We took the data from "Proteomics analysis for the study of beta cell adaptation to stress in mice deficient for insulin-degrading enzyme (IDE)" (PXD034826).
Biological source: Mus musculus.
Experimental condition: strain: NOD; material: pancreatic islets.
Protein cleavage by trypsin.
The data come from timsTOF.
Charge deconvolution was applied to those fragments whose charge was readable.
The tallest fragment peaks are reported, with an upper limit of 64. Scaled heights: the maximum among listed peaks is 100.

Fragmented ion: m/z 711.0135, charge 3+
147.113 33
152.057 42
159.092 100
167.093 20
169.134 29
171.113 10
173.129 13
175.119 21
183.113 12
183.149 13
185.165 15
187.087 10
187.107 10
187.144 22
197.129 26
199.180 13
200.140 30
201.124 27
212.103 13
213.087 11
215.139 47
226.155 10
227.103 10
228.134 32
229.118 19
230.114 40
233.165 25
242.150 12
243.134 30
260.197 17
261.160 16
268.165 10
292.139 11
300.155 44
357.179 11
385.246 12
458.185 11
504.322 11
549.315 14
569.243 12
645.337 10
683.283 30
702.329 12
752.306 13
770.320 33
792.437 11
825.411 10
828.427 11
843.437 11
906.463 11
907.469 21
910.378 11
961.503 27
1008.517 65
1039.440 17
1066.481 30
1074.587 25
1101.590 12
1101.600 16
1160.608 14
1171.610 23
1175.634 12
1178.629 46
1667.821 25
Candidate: (+57.02)-HPNYNSWTLDNDIMLIK
Conf.: toss-up
Alternative assignments: H(+57.02)PNYNSWTLDNDIMLIK, long shot
Same sequence; the site is what is uncertain.
Peaks accounted for, taking the likeliest candidate: y1 147.113 | imm W 159.092 | a1 167.093 | y3²⁺ 187.144 | y2 260.197 | b2 292.139 | internal-LDND 458.185 | y4 504.322 | b4 569.243 | b5 683.283 | b6-H2O 752.306 | b6 770.320 | y8 961.503 | b8-H2O 1039.440 | y9 1074.587 | y10 1175.634